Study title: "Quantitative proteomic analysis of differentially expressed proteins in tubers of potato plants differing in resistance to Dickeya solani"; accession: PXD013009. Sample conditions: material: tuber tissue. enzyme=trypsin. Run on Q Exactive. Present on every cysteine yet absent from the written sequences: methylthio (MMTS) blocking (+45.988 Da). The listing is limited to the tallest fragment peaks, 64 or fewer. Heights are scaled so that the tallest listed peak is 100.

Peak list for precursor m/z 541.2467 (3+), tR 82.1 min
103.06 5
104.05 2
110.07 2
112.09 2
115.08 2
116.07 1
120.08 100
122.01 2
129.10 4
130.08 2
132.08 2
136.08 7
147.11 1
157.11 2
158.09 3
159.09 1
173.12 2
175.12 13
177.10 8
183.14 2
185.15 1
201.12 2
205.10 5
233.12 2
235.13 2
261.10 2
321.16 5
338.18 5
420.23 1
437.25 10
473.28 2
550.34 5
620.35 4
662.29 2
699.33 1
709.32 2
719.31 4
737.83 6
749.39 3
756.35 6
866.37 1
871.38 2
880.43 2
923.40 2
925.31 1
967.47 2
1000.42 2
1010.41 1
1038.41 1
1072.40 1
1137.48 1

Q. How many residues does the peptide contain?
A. 13 residues long.

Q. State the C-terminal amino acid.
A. R (arginine).

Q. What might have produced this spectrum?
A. FGFNREDGCIVYR
Confidence in the match: confident, 99%

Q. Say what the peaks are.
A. imm. F (120.08) | y1 (175.12) | y3 (437.25) | a2 (177.10) | imm. Y (136.08) | y6 (756.35) | y12++ (737.83) | b2 (205.10) | y2 (338.18) | y2-NH3 (321.16) | y4 (550.34) | y1-NH3 (158.09) | y11++ (709.32) | y7 (871.38) | y8 (1000.42) | imm. R-NH3 (112.09) | b8 (923.40) | y1-H2O (157.11) | b9 (1072.40) | y5 (699.33) | b7 (866.37) | y3-NH3 (420.23)

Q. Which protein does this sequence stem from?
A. 1,4-alpha-glucan-branching enzyme (SBE1, P30924), residues 143 to 155 (not unique: other genes encoding it, 5).

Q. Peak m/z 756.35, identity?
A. What appears at m/z 756.35 is y6, namely the last 6 residues (GCIVYR), charge 1+.